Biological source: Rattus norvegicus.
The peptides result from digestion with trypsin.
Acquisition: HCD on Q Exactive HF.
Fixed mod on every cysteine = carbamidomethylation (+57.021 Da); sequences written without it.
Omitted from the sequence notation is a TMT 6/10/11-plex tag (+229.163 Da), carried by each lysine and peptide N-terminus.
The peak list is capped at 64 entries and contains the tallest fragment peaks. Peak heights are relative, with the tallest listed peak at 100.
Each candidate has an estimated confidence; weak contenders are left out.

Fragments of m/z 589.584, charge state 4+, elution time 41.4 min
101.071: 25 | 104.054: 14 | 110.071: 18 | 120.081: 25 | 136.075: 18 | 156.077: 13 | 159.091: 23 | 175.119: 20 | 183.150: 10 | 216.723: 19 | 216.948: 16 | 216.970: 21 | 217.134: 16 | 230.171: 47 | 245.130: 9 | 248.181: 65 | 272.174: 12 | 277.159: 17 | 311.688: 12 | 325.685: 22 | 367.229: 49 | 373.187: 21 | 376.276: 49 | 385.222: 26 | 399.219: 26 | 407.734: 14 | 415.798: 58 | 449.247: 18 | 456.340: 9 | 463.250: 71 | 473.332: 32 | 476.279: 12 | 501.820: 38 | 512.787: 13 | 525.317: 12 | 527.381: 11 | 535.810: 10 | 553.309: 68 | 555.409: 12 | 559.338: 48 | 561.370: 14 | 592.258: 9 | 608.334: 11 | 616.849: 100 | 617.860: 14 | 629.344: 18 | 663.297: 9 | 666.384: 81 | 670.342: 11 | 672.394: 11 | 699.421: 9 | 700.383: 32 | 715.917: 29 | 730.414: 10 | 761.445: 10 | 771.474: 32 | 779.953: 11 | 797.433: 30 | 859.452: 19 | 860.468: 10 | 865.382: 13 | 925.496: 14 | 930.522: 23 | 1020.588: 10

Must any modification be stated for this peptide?
Yes. Modification(s): deamidation on N8.

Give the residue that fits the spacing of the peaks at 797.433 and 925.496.
Observed difference: 128.063. Matching residue: glutamine (Q). Residue mass: 128.059.

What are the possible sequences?
1. HWPFQVVN(deam)DGDKPK: high

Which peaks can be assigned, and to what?
imm Q 101.071, imm H 110.071, imm F 120.081, imm W 159.091, internal PF-CO 217.134, tag ion 230.171, internal PF 245.130, b2++ 277.159, b3++ 325.685, b1+ 367.229, internal PFQ 373.187, y1+ 376.276, b4++ 399.219, y3++ 415.798, b5++ 463.250, y2+ 473.332, y5++ 501.820, b6++ 512.787, a2+ 525.317, b2+ 553.309, y6++ 559.338, y7-NH3++ 608.334, y7++ 616.849, y8++ 666.384, y9++ 715.917, y10++ 779.953, b4+ 797.433, b5+ 925.496

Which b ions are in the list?
b1, b2, b3, b4, b5 and b6.

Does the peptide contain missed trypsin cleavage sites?
Missed cleavages: none.

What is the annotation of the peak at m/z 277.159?
The m/z 277.159 peak is b2++, meaning the first 2 residues (HW), charge 2+.